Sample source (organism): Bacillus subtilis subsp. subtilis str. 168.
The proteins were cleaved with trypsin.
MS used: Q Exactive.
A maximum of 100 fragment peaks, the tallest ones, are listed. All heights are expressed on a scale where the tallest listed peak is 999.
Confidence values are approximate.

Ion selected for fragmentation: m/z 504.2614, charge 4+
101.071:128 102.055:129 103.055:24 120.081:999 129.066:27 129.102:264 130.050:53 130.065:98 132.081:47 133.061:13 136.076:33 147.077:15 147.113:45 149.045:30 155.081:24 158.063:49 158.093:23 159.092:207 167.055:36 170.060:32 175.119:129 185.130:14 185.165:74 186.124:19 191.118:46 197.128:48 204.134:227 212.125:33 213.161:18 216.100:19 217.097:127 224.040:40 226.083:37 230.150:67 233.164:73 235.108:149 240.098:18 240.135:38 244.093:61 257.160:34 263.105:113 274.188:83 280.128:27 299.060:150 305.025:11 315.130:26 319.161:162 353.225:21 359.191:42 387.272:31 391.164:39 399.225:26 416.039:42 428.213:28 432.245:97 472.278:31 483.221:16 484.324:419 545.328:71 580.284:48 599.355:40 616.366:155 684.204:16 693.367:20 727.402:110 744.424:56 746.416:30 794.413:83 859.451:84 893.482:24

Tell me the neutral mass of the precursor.
Taking the proton mass 1.00728 off the m/z and then multiplying by 4 gives 2013.016 Da.

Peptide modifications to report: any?
No, nothing to report.

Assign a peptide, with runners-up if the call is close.
TKEIENEWEQKDPLVR
ID confidence: almost certain, 99%

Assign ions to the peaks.
484.324 = y4; 159.092 = imm(W); 175.119 = y1; 102.055 = imm(E); 101.071 = imm(Q); 274.188 = y2; 230.150 = b2; 359.191 = b3; 599.355 = y5; 257.160 = y2-NH3; 387.272 = y3; 472.278 = b4; 158.093 = y1-NH3

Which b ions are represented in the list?
b2, b3 and b4.

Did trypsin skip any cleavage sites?
The chain stayed uncut after K2 and K11, which makes 2.